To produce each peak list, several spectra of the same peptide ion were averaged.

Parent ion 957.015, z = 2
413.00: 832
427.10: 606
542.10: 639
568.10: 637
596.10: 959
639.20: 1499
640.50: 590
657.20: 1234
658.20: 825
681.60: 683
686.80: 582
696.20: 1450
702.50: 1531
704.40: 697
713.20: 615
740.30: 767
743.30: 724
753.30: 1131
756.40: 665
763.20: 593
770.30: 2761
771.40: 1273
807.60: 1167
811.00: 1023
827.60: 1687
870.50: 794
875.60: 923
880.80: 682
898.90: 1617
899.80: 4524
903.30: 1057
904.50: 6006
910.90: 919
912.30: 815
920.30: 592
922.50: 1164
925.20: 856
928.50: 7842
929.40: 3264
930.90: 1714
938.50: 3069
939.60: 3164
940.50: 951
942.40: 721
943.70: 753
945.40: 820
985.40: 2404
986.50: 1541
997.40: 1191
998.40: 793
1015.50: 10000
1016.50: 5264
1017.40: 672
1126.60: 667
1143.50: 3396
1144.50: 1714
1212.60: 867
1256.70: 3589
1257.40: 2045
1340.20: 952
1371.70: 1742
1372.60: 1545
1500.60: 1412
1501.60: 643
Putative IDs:
#1 DALIEDLKSPEGASNLLK (confidence 99%)
Modifications: none
Monoisotopic mass: 1912.0153 Da
Bond coverage: 10 of 17
Source protein: Nucleolar protein 58 (nop58, Q9P7S7)
Position in protein: 25-42
Order not shown by the fragments: A2-L3, P10-E11, G12-L16, L17-K18
Peak assignments: 413.00 [b4]; 542.10 [b5]; 639.20 [b6-H2O]; 657.20 [b6]; 702.50 [y7]; 770.30 [b7]; 771.40 [b7 13C]; 807.60 [y15^2]; 827.60 [b16^2]; 870.50 [a8]; 899.80 [y17^2]; 928.50 [y9]; 929.40 [y9 13C]; 985.40 [b9]; 986.50 [b9 13C]; 997.40 [y10-H2O]; 1015.50 [y10]; 1016.50 [y10 13C]; 1126.60 [y11-NH3]; 1143.50 [y11]; 1144.50 [y11 13C]; 1256.70 [y12]; 1371.70 [y13]; 1372.60 [y13 13C]; 1500.60 [y14]; 1501.60 [y14 13C]

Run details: Origin (species): Schizosaccharomyces pombe. For these spectra the fragmentation method was CID. Low-resolution MS/MS; allow 0.5 m/z on fragment masses.